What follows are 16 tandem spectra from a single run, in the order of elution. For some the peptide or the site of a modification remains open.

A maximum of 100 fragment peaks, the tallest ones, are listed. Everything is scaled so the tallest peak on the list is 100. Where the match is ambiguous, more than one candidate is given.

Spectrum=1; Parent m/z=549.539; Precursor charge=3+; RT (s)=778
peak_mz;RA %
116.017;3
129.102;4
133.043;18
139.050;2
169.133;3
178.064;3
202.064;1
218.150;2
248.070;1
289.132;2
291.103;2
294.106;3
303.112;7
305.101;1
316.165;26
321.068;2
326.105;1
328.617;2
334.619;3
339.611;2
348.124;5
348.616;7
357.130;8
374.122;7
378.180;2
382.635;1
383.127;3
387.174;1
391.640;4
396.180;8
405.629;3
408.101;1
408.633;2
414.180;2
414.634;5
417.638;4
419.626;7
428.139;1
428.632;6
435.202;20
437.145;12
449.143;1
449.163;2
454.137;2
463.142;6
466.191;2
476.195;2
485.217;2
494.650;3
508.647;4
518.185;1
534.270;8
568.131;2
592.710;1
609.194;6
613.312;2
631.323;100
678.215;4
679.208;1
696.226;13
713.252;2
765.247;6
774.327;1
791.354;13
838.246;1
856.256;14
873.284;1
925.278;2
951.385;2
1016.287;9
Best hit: KC(cam)C(cam)C(cam)SC(cam)C(cam)PVGC(cam)AK, probability 0.99
Theoretical neutral mass: 1645.5962 Da
Explained intensity: 72%
Interpreted peaks: 631.323: y6+; 316.165: y6++; 435.202: y4+; 133.043: C(cam) immonium; 856.256: b6+; 791.354: y7+; 696.226: b5+; 1016.287: b7+; 534.270: y5+; 396.180: y7++; 419.626: b6-H2O++; 348.616: b5++; 609.194: b4+; 428.632: b6++; 678.215: b5-H2O+; 508.647: b7++; 129.102: y1-H2O+; 339.611: b5-H2O++; 289.132: b2+; 951.385: y8+; 321.068: int. C(cam)C(cam); 476.195: y8++; 449.163: b3+; 485.217: int. PVGC(cam)A; 218.150: y2+; 568.131: int. C(cam)C(cam)C(cam)S; 378.180: y3+; 414.180: int. C(cam)PVG; 305.101: b4++; 838.246: b6-H2O+; 774.327: y7-NH3+; 408.101: int. C(cam)C(cam)S; 248.070: int. C(cam)S

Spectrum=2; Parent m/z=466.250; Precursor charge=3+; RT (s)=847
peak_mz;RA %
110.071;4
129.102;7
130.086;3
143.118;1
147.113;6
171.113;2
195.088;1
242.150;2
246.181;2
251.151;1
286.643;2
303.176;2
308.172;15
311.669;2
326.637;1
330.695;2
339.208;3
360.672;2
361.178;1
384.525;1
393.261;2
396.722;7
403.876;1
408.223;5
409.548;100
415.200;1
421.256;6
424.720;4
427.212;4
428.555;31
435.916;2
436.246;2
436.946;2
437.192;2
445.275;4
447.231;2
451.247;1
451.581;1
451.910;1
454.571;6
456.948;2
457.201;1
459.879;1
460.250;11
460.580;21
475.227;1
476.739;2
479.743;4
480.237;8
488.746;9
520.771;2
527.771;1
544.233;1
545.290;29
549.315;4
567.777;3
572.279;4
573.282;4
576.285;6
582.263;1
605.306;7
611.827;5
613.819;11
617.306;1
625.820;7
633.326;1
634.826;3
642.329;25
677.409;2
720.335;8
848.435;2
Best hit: LGHIQKDC(cam)AQVK, probability 0.99
Theoretical neutral mass: 1395.7293 Da
Explained intensity: 85%
Interpreted peaks: 409.548: y10+++; 428.555: y11+++; 545.290: y9++; 642.329: y11++; 460.580: parent-NH3+++; 308.172: b3+; 460.250: parent-H2O+++; 613.819: y10++; 488.746: y8++; 480.237: y8-NH3++; 720.335: y6+; 396.722: b7++; 129.102: y1-H2O+; 625.820: b11++; 605.306: y5+; 576.285: b10++; 147.113: y1+; 421.256: b4+; 424.720: y7++; 479.743: y8-H2O++; 549.315: b5+; 110.071: H immonium; 445.275: y4+; 567.777: b10-NH3++; 339.208: b6++; 130.086: y1-NH3+; 476.739: b8++; 360.672: y6++; 330.695: b6-NH3++; 171.113: b2+; 848.435: y7+; 677.409: b6+; 242.150: int. IQ; 246.181: y2+; 393.261: a4+; 195.088: int. GH; 617.306: b11-NH3++; 143.118: a2+; 633.326: y11-H2O++; 251.151: int. HI

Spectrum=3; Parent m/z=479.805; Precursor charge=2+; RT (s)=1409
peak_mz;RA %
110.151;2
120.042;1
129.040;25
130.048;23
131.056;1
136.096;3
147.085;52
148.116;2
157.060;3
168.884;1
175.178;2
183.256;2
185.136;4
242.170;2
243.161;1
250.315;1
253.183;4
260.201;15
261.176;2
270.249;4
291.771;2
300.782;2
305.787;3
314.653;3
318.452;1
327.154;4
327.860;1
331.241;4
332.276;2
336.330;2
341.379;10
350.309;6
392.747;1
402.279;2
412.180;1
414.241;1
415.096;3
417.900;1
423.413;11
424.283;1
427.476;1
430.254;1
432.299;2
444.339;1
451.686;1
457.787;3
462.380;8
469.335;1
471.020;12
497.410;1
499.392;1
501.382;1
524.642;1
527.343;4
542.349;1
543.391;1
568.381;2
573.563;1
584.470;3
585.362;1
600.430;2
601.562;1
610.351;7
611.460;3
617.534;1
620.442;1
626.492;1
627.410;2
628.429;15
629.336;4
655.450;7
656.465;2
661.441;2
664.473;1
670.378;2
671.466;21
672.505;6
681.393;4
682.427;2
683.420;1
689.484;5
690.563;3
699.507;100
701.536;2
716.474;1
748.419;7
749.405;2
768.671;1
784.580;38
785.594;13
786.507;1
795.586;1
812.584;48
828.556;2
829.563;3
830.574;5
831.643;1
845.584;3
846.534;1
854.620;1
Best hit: LRGSLTAIK, probability 0.85
Theoretical neutral mass: 957.5971 Da
Explained intensity: 3%
Interpreted peaks: 260.201: y2+; 681.393: b7-H2O+; 414.241: b4+

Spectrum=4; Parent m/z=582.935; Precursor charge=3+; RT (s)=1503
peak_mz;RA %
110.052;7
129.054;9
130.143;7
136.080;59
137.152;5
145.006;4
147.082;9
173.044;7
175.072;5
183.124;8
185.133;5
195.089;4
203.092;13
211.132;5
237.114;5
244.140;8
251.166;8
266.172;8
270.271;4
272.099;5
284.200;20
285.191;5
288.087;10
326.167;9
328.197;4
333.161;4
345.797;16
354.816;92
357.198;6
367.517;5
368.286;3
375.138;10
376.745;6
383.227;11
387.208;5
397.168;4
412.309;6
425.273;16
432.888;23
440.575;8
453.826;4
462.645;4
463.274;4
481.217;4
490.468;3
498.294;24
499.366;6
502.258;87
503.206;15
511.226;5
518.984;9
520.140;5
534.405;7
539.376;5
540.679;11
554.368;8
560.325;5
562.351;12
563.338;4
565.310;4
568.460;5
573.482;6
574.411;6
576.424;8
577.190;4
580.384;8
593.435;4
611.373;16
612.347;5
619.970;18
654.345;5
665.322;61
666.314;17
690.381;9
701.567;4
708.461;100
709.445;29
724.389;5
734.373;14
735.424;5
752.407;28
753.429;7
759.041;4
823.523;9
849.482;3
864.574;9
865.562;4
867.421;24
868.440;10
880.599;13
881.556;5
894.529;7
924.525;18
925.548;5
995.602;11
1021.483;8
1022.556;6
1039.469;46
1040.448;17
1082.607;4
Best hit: RETDYSDGDPLDVHK, probability 0.60
Interpreted peaks: 690.381: y6-H2O+

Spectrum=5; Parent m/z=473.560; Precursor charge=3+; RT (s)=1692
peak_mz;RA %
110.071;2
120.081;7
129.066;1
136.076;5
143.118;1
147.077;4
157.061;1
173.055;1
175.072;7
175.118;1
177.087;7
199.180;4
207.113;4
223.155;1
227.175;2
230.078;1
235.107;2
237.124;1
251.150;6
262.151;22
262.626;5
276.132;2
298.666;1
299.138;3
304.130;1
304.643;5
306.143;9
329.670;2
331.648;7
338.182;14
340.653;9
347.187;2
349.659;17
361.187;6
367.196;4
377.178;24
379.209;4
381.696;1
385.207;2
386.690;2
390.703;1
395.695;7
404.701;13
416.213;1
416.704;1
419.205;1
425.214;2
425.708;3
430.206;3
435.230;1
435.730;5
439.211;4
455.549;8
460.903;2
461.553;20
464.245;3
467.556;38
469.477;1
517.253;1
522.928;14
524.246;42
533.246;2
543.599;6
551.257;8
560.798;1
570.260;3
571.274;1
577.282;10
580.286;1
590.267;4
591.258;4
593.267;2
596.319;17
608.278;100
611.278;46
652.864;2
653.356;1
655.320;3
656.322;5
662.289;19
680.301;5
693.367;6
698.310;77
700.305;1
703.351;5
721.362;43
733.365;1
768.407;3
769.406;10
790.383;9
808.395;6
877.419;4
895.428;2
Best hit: HLQGDGLSSFDSR, probability 0.99
Theoretical neutral mass: 1417.6586 Da
Explained intensity: 74%
Interpreted peaks: 608.278: b6+; 698.310: y6+; 611.278: y5+; 721.362: b7+; 524.246: y4+; 467.556: parent-H2O+++; 377.178: y3+; 262.151: y2+; 349.659: y6++; 404.701: b8++; 306.143: y5++; 340.653: y6-H2O++; 790.383: b8-H2O+; 551.257: b5+; 395.695: b8-H2O++; 175.072: int. SS; 120.081: F immonium; 808.395: b8+; 693.367: a7+; 361.187: b7++; 251.150: b2+; 703.351: b7-H2O+; 262.626: y4++; 304.643: b6++; 680.301: y6-H2O+; 439.211: b9-H2O++; 147.077: int. SS-CO; 590.267: b6-H2O+; 379.209: b3+; 591.258: b6-NH3+; 207.113: int. SF-CO; 877.419: b9-H2O+; 425.708: y8-H2O++; 570.260: b11-H2O++; 895.428: b9+; 110.071: H immonium; 235.107: int. SF; 533.246: b5-H2O+; 276.132: b5++; 593.267: y5-H2O+; 223.155: a2+; 175.118: y1+; 580.286: a6+; 230.078: int. GDG; 157.061: int. SS-H2O; 419.205: b4-NH3+; 173.055: int. GD

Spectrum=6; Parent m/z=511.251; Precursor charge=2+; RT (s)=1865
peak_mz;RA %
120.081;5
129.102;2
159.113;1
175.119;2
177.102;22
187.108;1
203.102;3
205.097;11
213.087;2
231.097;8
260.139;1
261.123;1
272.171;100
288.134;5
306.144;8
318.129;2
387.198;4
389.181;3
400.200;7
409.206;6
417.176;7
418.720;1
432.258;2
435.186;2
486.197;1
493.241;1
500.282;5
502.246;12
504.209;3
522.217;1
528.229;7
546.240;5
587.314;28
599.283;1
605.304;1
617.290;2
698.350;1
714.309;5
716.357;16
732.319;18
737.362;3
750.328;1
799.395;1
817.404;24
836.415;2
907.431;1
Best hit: GFTESLDPR, probability 0.99
Theoretical neutral mass: 1020.4876 Da
Explained intensity: 89%
Interpreted peaks: 272.171: y2+; 587.314: y5+; 817.404: y7+; 177.102: a2+; 732.319: b7-H2O+; 716.357: y6+; 502.246: parent-H2O++; 205.097: b2+; 306.144: b3+; 231.097: int. TE; 417.176: b4-H2O+; 400.200: y7-H2O++; 409.206: y7++; 120.081: F immonium; 500.282: y4+; 288.134: b3-H2O+; 387.198: y3+; 203.102: int. TE-CO; 504.209: b5-H2O+; 213.087: int. DP; 175.119: y1+; 617.290: b6-H2O+; 318.129: int. TES; 435.186: b4+; 750.328: b7+; 799.395: y7-H2O+; 522.217: b5+; 698.350: y6-H2O+

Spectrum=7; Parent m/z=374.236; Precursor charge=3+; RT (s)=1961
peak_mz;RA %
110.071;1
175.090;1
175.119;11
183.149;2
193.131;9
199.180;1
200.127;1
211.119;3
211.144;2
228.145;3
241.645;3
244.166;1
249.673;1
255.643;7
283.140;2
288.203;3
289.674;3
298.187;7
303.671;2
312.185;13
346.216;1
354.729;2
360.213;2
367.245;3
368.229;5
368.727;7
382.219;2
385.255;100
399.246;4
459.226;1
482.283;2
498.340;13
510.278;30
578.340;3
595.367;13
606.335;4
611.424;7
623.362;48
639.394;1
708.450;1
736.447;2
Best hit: ARPGQLLPLR, probability 0.99
Theoretical neutral mass: 1119.6877 Da
Explained intensity: 90%
Interpreted peaks: 385.255: y3+; 623.362: b6+; 510.278: b5+; 498.340: y4+; 312.185: b6++; 595.367: a6+; 175.119: y1+; 193.131: y3++; 255.643: b5++; 611.424: y5+; 368.727: b7++; 368.229: parent-H2O+++; 606.335: b6-NH3+; 211.119: b2-NH3+; 228.145: b2+; 367.245: y3-H2O+; 288.203: y2+; 283.140: int. PGQ; 736.447: b7+; 482.283: a5+; 382.219: b4+; 303.671: b6-NH3++; 360.213: b7-NH3++; 183.149: int. LP-CO; 211.144: int. LP; 708.450: a7+; 249.673: y4++

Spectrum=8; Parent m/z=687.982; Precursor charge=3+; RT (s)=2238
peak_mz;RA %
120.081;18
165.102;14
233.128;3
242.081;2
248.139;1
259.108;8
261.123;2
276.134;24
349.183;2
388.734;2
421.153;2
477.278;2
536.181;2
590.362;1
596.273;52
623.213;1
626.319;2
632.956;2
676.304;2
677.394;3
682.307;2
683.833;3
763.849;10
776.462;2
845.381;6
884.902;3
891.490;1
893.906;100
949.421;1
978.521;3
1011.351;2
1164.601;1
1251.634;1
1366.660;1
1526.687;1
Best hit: FQPYC(cam)DSWSDVSLKSSR, probability 0.99
Theoretical neutral mass: 2060.9262 Da
Explained intensity: 93%
Interpreted peaks: 893.906: y15++; 596.273: y15+++; 276.134: b2+; 120.081: F immonium; 763.849: y13++; 259.108: b2-NH3+; 845.381: y14++; 677.394: y6+; 978.521: y9+; 683.833: y12++; 233.128: int. PY-CO; 884.902: y15-H2O++; 536.181: int. PYC(cam)D; 349.183: y3+; 261.123: int. PY; 776.462: y7+; 626.319: y11++; 388.734: y7++; 682.307: parent-NH3+++; 421.153: int. PYC(cam); 477.278: y4+; 248.139: a2+; 1251.634: y11+; 949.421: y16-NH3++; 1164.601: y10+; 1526.687: y13+; 1366.660: y12+; 891.490: y8+; 623.213: int. PYC(cam)DS; 590.362: y5+

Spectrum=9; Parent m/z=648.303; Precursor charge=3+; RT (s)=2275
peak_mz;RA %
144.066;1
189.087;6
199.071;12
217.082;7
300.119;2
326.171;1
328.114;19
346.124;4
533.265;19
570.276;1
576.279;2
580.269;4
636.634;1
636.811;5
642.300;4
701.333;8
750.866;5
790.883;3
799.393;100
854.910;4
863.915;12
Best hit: DTEPVELNC(cam)NFSFSRK, probability 0.90
Theoretical neutral mass: 1941.8891 Da
Explained intensity: 98%
Interpreted peaks: 799.393: y13++; 533.265: y13+++; 328.114: b3-H2O+; 863.915: y14++; 199.071: b2-H2O+; 701.333: y11++; 217.082: b2+; 189.087: a2+; 636.811: y10++; 750.866: y12++; 346.124: b3+; 642.300: parent-H2O+++; 854.910: y14-H2O++; 580.269: y9++; 790.883: y13-NH3++; 576.279: y14+++; 326.171: int. EPV

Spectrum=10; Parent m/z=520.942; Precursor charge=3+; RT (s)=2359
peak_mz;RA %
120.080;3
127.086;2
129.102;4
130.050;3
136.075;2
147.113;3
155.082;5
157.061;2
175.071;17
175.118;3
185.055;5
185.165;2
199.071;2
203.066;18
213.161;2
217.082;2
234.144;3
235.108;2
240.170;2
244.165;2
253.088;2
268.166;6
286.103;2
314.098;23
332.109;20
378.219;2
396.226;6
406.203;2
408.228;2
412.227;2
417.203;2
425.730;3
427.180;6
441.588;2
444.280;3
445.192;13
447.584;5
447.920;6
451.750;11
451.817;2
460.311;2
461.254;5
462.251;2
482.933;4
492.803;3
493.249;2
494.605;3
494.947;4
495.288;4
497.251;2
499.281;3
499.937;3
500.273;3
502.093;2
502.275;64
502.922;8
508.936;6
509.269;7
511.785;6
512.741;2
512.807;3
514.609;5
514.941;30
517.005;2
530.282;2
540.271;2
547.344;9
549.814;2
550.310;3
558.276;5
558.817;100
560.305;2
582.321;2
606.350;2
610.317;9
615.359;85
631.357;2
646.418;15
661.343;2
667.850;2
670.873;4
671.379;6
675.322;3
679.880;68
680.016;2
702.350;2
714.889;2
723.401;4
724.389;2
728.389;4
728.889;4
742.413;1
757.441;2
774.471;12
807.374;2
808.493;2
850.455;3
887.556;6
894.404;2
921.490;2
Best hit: DSELLTFSLSRHR, probability 0.99
Theoretical neutral mass: 1559.8056 Da
Explained intensity: 67%
Interpreted peaks: 558.817: y9++; 615.359: y10++; 679.880: y11++; 502.275: y8++; 514.941: parent-H2O+++; 314.098: b3-H2O+; 332.109: b3+; 203.066: b2+; 175.071: a2+; 445.192: b4+; 451.750: y7++; 427.180: b4-H2O+; 671.379: y11-H2O++ isotope; 558.276: b5+; 185.055: b2-H2O+; 670.873: y11-H2O++; 723.401: y12++; 120.080: F immonium; 175.118: y1+; 199.071: int. SE-H2O; 378.219: y6++; 606.350: y10-H2O++; 217.082: int. SE; 235.108: int. FS; 549.814: y9-H2O++; 530.282: a5+; 714.889: y12-NH3++; 540.271: b5-H2O+

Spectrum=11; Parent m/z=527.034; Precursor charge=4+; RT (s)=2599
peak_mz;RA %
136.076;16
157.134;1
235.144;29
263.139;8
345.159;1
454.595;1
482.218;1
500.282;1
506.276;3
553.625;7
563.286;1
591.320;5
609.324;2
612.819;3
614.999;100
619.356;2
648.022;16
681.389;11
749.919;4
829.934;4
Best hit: YVAIC(cam)HPLRYNVLMSLR, probability 0.99
Theoretical neutral mass: 2104.1074 Da
Explained intensity: 97%
Interpreted peaks: 614.999: y15+++; 235.144: a2+; 648.022: y16+++; 136.076: Y immonium; 681.389: y11++; 263.139: b2+; 553.625: y13+++; 591.320: y14+++; 749.919: y12++; 829.934: y13++; 506.276: y4+; 619.356: y5+; 482.218: int. AIC(cam)H; 500.282: y12+++; 454.595: y11+++; 345.159: int. AIC(cam)

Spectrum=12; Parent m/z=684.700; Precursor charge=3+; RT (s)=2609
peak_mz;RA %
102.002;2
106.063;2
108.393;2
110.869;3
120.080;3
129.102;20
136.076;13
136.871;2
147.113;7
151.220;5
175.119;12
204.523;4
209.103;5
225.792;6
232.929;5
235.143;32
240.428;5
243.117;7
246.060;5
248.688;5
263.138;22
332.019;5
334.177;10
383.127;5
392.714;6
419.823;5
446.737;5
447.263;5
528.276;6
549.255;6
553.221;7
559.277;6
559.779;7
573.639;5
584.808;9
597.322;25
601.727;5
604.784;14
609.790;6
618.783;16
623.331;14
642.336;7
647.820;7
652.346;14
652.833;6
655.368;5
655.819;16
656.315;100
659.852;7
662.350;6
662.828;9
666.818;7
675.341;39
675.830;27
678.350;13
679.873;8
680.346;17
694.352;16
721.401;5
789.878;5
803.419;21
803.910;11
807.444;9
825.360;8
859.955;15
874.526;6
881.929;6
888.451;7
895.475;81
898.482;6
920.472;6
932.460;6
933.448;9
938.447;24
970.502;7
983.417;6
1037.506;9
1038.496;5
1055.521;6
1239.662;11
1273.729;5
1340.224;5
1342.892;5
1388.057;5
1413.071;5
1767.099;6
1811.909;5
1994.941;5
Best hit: YVAIC(cam)KPLHYLTIMSSR, probability 0.90
Theoretical neutral mass: 2051.0696 Da
Explained intensity: 31%
Interpreted peaks: 895.475: y15++; 235.143: a2+; 597.322: y15+++; 263.138: b2+; 803.419: y13++; 694.352: y6+; 859.955: y14++; 623.331: b10++; 136.076: Y immonium; 175.119: y1+; 334.177: b3+; 807.444: y7+; 679.873: b11++; 970.502: y8+; 573.639: y14+++; 447.263: b4+

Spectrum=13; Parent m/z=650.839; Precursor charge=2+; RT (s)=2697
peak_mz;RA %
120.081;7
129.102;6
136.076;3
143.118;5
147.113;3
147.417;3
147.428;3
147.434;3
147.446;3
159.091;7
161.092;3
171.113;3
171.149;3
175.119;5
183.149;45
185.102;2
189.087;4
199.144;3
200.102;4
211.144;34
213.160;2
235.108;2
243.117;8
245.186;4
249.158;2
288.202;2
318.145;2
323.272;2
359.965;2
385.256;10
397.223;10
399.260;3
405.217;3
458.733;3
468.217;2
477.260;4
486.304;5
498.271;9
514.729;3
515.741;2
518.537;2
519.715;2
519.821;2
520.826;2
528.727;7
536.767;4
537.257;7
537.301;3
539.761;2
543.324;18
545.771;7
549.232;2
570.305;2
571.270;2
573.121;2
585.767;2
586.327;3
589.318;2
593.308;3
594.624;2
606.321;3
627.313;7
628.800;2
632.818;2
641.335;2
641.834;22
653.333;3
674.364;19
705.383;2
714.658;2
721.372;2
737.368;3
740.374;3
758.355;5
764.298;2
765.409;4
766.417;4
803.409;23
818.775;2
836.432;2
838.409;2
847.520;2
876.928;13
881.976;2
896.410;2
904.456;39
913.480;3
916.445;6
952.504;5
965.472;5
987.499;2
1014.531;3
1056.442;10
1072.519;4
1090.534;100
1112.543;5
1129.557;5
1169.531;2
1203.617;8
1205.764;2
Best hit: PIWTEMGTPLR, probability 0.99
Theoretical neutral mass: 1299.6645 Da
Explained intensity: 61%
Interpreted peaks: 1090.534: y9+; 183.149: a2+; 904.456: y8+; 211.144: b2+; 803.409: y7+; 641.834: parent-H2O++; 674.364: y6+; 543.324: y5+; 397.223: b3+; 385.256: y3+; 498.271: b4+; 1203.617: y10+; 159.091: W immonium; 545.771: y9++; 627.313: b5+; 537.257: y9-NH3++; 175.119: y1+; 758.355: b6+; 486.304: y4+; 1072.519: y9-H2O+; 536.767: y9-H2O++; 593.308: y10-H2O++; 288.202: y2+

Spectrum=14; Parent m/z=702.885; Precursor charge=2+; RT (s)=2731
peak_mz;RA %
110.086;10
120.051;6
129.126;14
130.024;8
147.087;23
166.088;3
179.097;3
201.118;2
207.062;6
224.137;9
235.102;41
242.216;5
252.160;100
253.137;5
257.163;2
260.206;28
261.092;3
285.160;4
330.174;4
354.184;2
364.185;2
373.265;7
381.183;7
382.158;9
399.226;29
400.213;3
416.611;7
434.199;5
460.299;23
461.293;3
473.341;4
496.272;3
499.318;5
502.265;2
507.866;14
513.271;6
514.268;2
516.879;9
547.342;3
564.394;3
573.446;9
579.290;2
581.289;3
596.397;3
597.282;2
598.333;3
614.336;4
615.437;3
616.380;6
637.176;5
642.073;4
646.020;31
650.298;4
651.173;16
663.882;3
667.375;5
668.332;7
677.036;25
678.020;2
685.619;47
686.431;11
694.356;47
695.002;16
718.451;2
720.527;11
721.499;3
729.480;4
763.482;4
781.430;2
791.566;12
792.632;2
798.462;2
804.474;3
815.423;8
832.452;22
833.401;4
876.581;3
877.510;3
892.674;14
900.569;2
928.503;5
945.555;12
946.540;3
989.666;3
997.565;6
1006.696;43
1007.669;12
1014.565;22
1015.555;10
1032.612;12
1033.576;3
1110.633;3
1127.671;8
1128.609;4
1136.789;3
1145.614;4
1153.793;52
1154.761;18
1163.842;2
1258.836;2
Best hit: NHFNTAFISILK, probability 0.60
Interpreted peaks: 382.158: b3-NH3+

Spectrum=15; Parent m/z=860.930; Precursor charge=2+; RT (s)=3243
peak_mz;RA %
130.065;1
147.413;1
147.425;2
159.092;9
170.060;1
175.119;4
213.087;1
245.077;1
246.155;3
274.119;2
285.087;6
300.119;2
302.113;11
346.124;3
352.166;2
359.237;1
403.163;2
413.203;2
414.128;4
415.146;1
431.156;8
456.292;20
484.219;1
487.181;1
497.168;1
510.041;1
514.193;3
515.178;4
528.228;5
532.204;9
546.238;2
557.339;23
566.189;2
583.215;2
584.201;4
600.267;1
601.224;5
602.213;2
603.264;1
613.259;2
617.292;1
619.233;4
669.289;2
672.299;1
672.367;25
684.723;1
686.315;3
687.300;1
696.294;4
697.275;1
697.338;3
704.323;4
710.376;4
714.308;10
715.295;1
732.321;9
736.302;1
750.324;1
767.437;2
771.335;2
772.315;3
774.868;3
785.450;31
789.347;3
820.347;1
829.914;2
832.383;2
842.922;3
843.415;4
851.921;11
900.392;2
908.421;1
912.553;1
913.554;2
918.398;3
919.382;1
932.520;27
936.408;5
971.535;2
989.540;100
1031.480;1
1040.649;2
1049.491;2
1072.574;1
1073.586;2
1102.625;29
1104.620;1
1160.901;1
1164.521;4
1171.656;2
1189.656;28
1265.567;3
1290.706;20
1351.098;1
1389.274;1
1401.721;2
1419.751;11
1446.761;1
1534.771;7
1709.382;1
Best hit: WDETSLGFLDTPLAR, probability 0.99
Theoretical neutral mass: 1719.8468 Da
Explained intensity: 79%
Interpreted peaks: 989.540: y9+; 785.450: y7+; 1102.625: y10+; 1189.656: y11+; 932.520: y8+; 672.367: y6+; 557.339: y5+; 456.292: y4+; 1290.706: y12+; 302.113: b2+; 1419.751: y13+; 851.921: parent-H2O++; 714.308: b6-H2O+; 159.092: W immonium; 532.204: b4+; 732.321: b6+; 431.156: b3+; 1534.771: y14+; 601.224: b5-H2O+; 936.408: b8+; 619.233: b5+; 704.323: a6+; 175.119: y1+; 1164.521: b10+; 710.376: y13++; 918.398: b8-H2O+; 514.193: b4-H2O+; 346.124: int. DET; 1265.567: b11+; 789.347: b7+; 246.155: y2+; 1049.491: b9+; 1171.656: y11-H2O+; 403.163: a3+; 771.335: b7-H2O+; 767.437: y7-H2O+; 274.119: a2+; 971.535: y9-H2O+; 1031.480: b9-H2O+; 359.237: y3+; 245.077: int. DE

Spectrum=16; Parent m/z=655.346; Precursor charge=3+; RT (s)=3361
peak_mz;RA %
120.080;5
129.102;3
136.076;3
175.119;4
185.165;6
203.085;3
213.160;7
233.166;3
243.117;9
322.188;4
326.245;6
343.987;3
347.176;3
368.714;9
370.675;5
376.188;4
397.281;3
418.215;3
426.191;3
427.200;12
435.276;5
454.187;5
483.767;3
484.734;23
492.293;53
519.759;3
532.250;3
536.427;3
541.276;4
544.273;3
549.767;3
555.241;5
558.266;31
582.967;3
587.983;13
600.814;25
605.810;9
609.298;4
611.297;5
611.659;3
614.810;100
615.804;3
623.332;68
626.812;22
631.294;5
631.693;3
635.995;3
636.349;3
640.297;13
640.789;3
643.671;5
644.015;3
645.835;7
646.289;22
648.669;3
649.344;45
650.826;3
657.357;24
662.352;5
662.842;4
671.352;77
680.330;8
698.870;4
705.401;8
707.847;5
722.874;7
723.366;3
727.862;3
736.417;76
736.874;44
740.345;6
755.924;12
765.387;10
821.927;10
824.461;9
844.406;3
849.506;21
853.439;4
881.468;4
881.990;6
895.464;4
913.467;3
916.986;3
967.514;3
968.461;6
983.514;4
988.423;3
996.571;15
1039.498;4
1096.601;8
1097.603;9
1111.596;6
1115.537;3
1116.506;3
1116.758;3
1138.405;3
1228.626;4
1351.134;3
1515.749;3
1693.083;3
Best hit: MANHTGKLDFILMGLFR, probability 0.99
Theoretical neutral mass: 1963.0172 Da
Explained intensity: 68%
Interpreted peaks: 614.810: b11++; 671.352: b12++; 736.417: y6+; 623.332: y5+; 492.293: y4+; 649.344: parent-H2O+++; 736.874: b13++; 558.266: b10++; 484.734: b9++; 849.506: y7+; 996.571: y8+; 755.924: y13++; 765.387: b14++; 821.927: b15++; 605.810: b11-H2O++; 368.714: y6++; 824.461: y14++; 705.401: y12++; 1111.596: y9+; 968.461: b9+; 740.345: b7+; 435.276: y3+; 120.080: F immonium; 662.352: b12-H2O++; 555.241: b5+; 454.187: b4+; 370.675: b7++; 1228.626: b11+; 322.188: y2+; 853.439: b8+; 881.468: y15++; 175.119: y1+; 662.842: b12-NH3++; 376.188: int. LDF; 895.464: b16++; 916.986: y16++; 727.862: b13-H2O++; 418.215: b8-H2O++; 203.085: b2+; 1115.537: b10+; 426.191: a4+

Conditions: Sample conditions: run type: standard. Ion dissociation was performed by HCD. No biological sample was used; the peptides were synthesised.